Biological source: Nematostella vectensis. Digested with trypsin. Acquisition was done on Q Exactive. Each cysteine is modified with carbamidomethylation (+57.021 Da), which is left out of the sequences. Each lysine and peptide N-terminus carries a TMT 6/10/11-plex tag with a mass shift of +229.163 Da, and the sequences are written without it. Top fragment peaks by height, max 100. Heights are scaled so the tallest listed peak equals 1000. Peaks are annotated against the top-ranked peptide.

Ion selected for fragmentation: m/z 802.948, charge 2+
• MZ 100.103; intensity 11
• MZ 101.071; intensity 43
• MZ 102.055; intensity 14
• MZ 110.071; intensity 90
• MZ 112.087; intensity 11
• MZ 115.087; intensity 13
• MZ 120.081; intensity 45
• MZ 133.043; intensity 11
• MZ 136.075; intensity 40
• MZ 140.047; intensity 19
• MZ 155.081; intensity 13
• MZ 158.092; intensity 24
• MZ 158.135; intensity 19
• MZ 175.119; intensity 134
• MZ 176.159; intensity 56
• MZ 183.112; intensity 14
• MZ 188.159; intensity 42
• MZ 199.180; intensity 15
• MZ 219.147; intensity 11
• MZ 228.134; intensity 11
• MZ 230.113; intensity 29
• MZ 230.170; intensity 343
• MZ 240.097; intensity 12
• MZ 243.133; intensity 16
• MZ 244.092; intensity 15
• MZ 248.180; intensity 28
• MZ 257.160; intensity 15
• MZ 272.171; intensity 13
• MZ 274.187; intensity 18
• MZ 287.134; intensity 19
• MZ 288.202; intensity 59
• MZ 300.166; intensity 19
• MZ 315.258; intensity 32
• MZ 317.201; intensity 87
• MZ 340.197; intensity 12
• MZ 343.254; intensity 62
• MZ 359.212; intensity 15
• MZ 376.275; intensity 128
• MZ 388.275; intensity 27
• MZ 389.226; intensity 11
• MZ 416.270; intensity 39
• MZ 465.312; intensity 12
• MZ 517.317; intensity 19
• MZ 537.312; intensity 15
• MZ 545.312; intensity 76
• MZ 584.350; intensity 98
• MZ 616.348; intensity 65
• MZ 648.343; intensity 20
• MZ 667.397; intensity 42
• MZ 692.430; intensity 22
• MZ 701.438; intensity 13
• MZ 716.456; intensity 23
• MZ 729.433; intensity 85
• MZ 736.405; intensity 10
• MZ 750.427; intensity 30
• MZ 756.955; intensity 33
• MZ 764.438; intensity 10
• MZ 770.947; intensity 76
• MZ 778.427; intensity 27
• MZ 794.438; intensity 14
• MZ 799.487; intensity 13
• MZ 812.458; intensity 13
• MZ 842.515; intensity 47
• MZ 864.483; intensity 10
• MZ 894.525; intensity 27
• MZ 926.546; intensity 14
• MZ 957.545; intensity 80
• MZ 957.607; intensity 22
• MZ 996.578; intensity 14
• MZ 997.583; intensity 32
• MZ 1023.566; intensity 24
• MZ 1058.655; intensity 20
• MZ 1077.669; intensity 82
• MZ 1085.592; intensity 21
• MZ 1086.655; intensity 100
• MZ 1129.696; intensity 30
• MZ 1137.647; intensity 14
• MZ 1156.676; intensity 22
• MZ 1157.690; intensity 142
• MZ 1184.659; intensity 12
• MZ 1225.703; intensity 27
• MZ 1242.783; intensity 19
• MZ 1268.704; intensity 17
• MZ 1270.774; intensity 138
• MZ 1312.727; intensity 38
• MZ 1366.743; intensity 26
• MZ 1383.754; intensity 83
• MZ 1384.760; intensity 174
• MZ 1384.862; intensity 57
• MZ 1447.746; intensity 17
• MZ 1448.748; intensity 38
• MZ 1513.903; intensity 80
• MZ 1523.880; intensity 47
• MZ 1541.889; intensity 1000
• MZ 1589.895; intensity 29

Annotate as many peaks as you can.
y1+ +R: 175.119
y2+ +V: 274.187
y5+ +QVM[Oxidation]: 648.343
b1+ +S: 317.201
b2+ +V: 416.270
b3+ +E: 545.312
b4+ +A: 616.348
b5+ +L: 729.433
b6+ +L: 842.515
b7+ +D: 957.545
b8+ +Q: 1085.592
b9+ +V: 1184.659
y1-NH3+: 158.092
y2-NH3+: 257.160
y5-CH4SO+: 584.350
y7-CH4SO+: 812.458
y9-CH4SO+: 996.578
a2+: 388.275
a3+: 517.317
a5+: 701.438
a9+: 1156.676
prec-CH4SO++: 770.947
prec-NH3++: 794.438
Q immonium: 101.071
E immonium: 102.055
R-NH3 immonium: 112.087
tag ion: 230.170

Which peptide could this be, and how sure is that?
SVEALLDQVM[Oxidation]VR
Certainty: 99%

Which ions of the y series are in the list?
y1, y2 and y5.

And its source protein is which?
small monomeric GTPase (NEMVEDRAFT_v1g227824, A7RER3), residues 176 to 187.

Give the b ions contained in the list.
b1, b2, b3, b4, b5, b6, b7, b8 and b9.